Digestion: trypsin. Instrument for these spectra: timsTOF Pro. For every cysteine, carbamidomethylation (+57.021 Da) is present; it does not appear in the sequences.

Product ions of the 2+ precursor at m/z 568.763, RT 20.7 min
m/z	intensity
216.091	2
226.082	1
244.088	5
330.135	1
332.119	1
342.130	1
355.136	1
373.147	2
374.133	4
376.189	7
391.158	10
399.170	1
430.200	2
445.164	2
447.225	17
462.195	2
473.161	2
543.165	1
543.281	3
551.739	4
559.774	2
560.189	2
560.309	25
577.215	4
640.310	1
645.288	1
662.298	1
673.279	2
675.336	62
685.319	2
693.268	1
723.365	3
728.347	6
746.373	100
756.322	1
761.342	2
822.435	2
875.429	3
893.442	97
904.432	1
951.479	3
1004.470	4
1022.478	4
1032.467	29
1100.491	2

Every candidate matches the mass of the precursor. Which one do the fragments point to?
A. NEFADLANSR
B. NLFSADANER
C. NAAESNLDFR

A, namely NEFADLANSR.

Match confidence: high, 99%
Peaks accounted for: y7 746.37 | y8 893.44 | y6 675.34 | y5 560.31 | y4 447.23 | b3 391.16 | y3 376.19 | b2 244.09 | b5 577.22 | y9-H2O 1004.47 | y9 1022.48 | b3-NH3 374.13 | y8-H2O 875.43 | y5-NH3 543.28 | b4 462.20 | y4-NH3 430.20 | b4-NH3 445.16 | b7 761.34 | b5-NH3 560.19 | b6-NH3 673.28 | b3-H2O 373.15 | b2-H2O 226.08